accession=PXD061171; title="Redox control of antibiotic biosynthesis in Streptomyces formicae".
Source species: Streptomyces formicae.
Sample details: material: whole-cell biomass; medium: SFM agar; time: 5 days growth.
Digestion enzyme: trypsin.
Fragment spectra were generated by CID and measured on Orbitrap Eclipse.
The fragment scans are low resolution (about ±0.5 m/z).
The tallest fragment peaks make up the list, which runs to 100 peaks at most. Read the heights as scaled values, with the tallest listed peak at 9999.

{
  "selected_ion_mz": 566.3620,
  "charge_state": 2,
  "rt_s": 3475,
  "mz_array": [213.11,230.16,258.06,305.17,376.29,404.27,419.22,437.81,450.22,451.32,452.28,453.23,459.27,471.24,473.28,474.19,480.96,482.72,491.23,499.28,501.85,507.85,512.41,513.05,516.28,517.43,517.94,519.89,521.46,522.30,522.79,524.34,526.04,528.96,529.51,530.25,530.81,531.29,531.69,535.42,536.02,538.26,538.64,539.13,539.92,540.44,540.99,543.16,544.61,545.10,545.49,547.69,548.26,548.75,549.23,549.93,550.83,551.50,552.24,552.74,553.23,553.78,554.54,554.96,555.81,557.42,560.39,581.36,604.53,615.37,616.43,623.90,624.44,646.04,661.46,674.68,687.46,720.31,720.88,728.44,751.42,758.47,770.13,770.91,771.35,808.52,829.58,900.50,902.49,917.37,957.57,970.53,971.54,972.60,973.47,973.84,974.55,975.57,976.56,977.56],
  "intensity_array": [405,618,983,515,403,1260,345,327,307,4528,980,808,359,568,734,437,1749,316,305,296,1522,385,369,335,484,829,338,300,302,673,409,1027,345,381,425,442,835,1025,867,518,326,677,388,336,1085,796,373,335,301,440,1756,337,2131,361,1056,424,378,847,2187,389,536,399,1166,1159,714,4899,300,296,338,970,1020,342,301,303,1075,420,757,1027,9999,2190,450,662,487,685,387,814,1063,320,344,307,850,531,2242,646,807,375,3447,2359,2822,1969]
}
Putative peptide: (tmtpro)-VLVAAAQR
Match probability: 0.90
Modifications: a TMTpro tag on the N-terminus | Formula: C44[13C]7H91N13[15N]2O13 | Calculated monoisotopic mass: 1130.7096 Da | Share of listed intensity explained: 17% | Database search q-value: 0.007 | From protein: L-aspartate oxidase (KY5_4478, A0A291QDB0) | Measured neutral mass: 1130.709 Da | Order taken from the database: none
Identified fragments: [(376.29, "a1"), (404.27, "b1"), (516.28, "y5"), (517.43, "b2"), (557.42, "prec-H2O++"), (615.37, "y6"), (616.43, "b3"), (687.46, "b4"), (728.44, "y7"), (758.47, "b5"), (829.58, "b6"), (957.57, "b7")]